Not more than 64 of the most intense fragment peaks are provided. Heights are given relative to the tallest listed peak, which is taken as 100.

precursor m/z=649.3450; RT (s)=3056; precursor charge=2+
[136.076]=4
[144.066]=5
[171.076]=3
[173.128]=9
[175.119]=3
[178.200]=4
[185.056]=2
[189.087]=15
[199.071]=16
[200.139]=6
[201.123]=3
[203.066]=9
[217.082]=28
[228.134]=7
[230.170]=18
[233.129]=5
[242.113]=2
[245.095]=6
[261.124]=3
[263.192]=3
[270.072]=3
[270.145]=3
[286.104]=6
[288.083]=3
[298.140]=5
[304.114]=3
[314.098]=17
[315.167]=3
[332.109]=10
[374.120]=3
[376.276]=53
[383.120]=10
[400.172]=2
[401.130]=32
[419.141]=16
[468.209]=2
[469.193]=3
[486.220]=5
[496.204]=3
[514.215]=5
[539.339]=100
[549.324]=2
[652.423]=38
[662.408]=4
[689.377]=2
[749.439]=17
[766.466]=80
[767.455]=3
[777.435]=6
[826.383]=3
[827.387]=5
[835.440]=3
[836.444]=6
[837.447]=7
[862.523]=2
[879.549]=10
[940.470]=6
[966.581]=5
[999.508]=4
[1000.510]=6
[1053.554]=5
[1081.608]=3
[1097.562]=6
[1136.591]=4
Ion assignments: y1 (376.276), y2 (539.339), y3 (652.423), y4 (766.466), y5 (879.549), y6 (966.581), y7 (1081.608), b2 (217.082), b3 (332.109), b4 (419.141), y4-NH3 (749.439), y5-NH3 (862.523), b2-H2O (199.071), b3-H2O (314.098), b4-H2O (401.130), b5-H2O (514.215), a2 (189.087), a3 (304.114), int(SI-CO) (173.128), int(DS-H2O) (185.056), int(IN-CO) (200.139), int(SI) (201.123), int(DS) (203.066), int(IN) (228.134), int(SIN) (315.167), Imm-Y (136.076), whole tag (230.170)
Best candidate: DTDSINLYK[+229.1629]
Match probability: 0.99
Modified residues: a TMT 6/10/11-plex tag on K9 | Molecular formula: C54[13C]4H93N12[15N]O20 | Calculated monoisotopic mass: 1296.6764 Da | Error: -0.8 ppm | Share of listed intensity explained: 77% | Cleavages seen: 7 of 8 | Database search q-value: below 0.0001 | Taxon: Mus musculus

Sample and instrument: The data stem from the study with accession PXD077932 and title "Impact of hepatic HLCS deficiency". The specimen is from Mus musculus. Experimental condition: run type: fraction series; material: liver; genotype: Hlcs floxed; time: 24 h fasted; tmt mix: eGFP-injected control and iCre-injected Hlcs liver knockout; fraction: 23. The digestion used trypsin. Instrument: Orbitrap Fusion Lumos (fragmentation by HCD).